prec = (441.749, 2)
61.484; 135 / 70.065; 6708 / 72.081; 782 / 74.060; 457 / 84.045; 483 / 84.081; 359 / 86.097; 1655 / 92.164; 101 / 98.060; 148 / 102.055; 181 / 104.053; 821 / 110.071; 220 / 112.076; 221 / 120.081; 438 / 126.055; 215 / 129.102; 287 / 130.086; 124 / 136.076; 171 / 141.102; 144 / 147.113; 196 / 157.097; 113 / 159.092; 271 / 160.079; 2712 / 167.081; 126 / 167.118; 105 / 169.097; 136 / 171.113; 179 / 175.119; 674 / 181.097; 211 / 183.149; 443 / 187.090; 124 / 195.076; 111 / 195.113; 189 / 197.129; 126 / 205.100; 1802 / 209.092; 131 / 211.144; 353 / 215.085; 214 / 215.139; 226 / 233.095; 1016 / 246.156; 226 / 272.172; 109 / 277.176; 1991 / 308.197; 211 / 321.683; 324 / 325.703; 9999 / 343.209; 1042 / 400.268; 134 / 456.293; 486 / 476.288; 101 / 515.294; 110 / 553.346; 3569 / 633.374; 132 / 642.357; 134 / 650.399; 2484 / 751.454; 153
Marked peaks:
- 70.07: imm P
- 74.06: imm T
- 86.10: imm L/I
- 104.05: imm M
- 141.10: internal PA-CO
- 167.12: internal PP-CO
- 169.10: internal PA
- 175.12: y1
- 183.15: internal PL-CO
- 195.11: internal PP
- 205.10: a2
- 211.14: internal PL
- 215.09: b2-H2O
- 233.10: b2
- 246.16: y2
- 277.18: y5++
- 308.20: internal PPL
- 325.70: y6++
- 343.21: y3
- 456.29: y4
- 476.29: internal PPLPA
- 553.35: y5
- 633.37: y6-NH3
- 650.40: y6
- 751.45: y7
Candidate sequences:
  MTPPLPAR (prob. 99%)
Mods: none; Formula: C39H67N11O10S; Monoisotopic mass: 881.4793 Da; Cleavages seen: 7 of 7; Source protein: Glial fibrillary acidic protein (Gfap, P03995); Neutral mass: 881.483 Da; Residues whose order the peaks leave open: none

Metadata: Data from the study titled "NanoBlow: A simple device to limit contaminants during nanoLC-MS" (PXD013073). Material from Mus musculus was analysed. The sample: material: brain tryptic digest; dose: 100 ng peptide injected. Proteolytic enzyme: trypsin. These are HCD spectra acquired on Q Exactive.